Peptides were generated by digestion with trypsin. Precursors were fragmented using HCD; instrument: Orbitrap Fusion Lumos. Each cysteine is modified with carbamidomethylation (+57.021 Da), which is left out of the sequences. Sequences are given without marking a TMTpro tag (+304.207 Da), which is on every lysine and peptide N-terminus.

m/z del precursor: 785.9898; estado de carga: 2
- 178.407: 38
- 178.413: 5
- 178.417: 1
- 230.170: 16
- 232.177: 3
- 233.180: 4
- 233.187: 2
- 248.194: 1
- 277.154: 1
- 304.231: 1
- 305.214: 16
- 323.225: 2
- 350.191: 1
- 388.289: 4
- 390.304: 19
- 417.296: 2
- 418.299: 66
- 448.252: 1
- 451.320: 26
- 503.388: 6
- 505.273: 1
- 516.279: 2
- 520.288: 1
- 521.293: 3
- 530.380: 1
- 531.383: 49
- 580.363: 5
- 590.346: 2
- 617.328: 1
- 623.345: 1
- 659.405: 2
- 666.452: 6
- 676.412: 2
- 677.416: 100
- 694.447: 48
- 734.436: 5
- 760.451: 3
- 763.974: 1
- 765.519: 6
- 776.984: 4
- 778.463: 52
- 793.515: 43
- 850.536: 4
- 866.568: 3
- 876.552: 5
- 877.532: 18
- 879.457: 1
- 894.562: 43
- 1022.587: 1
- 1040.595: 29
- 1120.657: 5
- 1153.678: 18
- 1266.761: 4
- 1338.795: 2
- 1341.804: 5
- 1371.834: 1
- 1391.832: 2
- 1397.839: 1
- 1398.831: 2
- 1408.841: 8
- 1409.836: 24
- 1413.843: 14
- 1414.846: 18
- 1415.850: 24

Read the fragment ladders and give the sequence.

The 2+ precursor ion, m/z 785.9898, has neutral mass 1569.965 Da.

The y series is read from the C-terminus and starts from water plus a proton (19.018):
y1 451.320: +432.302 = K(+304.21)
y2 580.363: +129.043 = E
y3 677.416: +97.053 = P
y4 778.463: +101.047 = T
y5 877.532: +99.069 = V
y6 1040.595: +163.063 = Y
y7 1153.678: +113.083 = L/I
What remains between the final y ion and the whole peptide (MH+)? 417.29 = L/I with the terminal +304.21

Take a proton (1.007) as the start and read the b series from the N-terminus:
b1 418.299: +417.292 = L/I with the terminal +304.21
b2 531.383: +113.084 = L/I
b3 694.447: +163.064 = Y
b4 793.515: +99.068 = V
b5 894.562: +101.047 = T
b7 1120.657: +226.095 = possibly E + P (order not shown)
Going from the last b ion to the whole peptide (MH+ minus water): 432.30 = K(+304.21)

The spectrum matches LIYVTPEK, whose calculated mass is 1569.963 Da. The steps do not tell L from I, so the letters chosen there are not shown by the ladders.

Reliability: highly likely
Competing matches: LLYVTPEK (less likely)
Peak assignments (top candidate): 277.154 (internal-IY), 305.214 (tag ion), 390.304 (a1), 418.299 (b1), 451.320 (y1), 503.388 (a2), 531.383 (b2), 580.363 (y2), 659.405 (y3-H2O), 666.452 (a3), 677.416 (y3), 694.447 (b3), 760.451 (y4-H2O), 765.519 (a4), 776.984 (precursor-H2O++), 778.463 (y4), 793.515 (b4), 866.568 (a5), 876.552 (b5-H2O), 877.532 (y5), 894.562 (b5), 1022.587 (y6-H2O), 1040.595 (y6), 1120.657 (b7), 1153.678 (y7)